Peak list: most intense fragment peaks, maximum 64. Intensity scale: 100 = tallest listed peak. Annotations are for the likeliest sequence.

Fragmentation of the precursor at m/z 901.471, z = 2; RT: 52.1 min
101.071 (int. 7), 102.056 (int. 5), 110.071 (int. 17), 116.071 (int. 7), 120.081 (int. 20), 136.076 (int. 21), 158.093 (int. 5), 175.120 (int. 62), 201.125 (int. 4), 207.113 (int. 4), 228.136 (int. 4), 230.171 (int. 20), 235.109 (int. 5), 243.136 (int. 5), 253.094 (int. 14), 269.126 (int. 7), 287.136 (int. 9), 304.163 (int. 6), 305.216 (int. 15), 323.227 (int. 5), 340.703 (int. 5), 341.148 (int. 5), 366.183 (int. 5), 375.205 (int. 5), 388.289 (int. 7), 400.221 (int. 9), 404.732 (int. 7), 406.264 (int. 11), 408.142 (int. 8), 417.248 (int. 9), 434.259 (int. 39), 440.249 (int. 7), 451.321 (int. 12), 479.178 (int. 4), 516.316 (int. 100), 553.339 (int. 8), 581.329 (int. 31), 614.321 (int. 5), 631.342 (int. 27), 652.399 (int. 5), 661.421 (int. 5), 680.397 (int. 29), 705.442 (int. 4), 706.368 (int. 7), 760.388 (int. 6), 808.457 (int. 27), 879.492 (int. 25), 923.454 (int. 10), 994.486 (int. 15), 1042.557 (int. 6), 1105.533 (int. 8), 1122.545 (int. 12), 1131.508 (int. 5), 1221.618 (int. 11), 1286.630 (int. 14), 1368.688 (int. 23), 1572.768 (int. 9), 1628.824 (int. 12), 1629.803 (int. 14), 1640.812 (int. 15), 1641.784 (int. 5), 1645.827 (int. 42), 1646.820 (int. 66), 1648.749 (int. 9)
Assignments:
y4+	516.316
y1+	175.120
b1+	434.259
b2+	581.329
b3+	680.397
y5+	631.342
b4+	808.457
b5+	879.492
y11+	1368.688
imm Y	136.076
imm F	120.081
y8+	994.486
tag ion	305.216
b8+	1286.630
y9+	1122.545
y10+	1221.618
a1+	406.264
y7+	923.454
y2-NH3+	287.136
y3+	417.248
y3-NH3+	400.221
int. YED	408.142
imm Q	101.071
y6+	760.388
b6+	1042.557
y2+	304.163
a3+	652.399
int. FVQ	375.205
y5-NH3+	614.321
y1-NH3+	158.093
int. AY	235.109
int. LE	243.136
imm E	102.056
int. VQ	228.136
int. AYED	479.178
int. AY-CO	207.113
Putative peptide: (+304.21)-EFVQAYEDVLER
Match probability: 99%
Modified residues: a TMTpro tag on the N-terminus; Formula: C75[13C]7H125N17[15N]2O26; Matched intensity: 64%; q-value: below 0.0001; Precursor neutral mass: 1800.927 Da; Residues whose order the peaks leave open: none

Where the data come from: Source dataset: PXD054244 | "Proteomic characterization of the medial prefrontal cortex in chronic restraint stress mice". Sample from Mus musculus. Recorded for this sample: material: medial prefrontal cortex. Digest: trypsin. Instrument: Orbitrap Fusion Lumos.